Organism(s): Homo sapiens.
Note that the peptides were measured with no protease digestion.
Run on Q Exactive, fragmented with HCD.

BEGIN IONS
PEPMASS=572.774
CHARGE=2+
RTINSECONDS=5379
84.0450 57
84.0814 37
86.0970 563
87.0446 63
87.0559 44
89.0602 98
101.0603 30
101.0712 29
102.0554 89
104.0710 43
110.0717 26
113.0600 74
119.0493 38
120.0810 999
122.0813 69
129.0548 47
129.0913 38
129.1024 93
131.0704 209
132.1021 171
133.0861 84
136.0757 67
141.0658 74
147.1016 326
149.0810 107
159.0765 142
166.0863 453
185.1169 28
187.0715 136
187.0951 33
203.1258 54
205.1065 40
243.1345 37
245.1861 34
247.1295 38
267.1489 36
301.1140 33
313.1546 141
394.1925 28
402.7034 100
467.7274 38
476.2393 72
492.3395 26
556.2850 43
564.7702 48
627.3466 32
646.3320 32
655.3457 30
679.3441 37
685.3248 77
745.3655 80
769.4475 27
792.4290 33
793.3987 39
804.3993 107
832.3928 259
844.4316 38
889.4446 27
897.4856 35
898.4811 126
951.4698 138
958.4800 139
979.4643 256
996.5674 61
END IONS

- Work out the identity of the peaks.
  y1 +F (166.09); y2 +F (313.15); y5 +REF (745.37); y6 +V (844.43); y7 +N (958.48); b2 +GE (187.07); b3 +N (301.11); b5 +VR (556.29); b6 +E (685.32); b7 +F (832.39); b8 +F (979.46); a2 (159.08); a7 (804.40); a8 (951.47); immonium E-H2O (84.05); immonium N (87.06); immonium E (102.06); immonium F (120.08)

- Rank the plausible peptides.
  GENVREFFF (0.99)

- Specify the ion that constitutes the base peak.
  At m/z 120.0810 the ion is immonium F, which denotes the immonium ion of phenylalanine.

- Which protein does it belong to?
  Ras-related protein Rab-34 (RAB34, Q9BZG1), residues 202 to 210.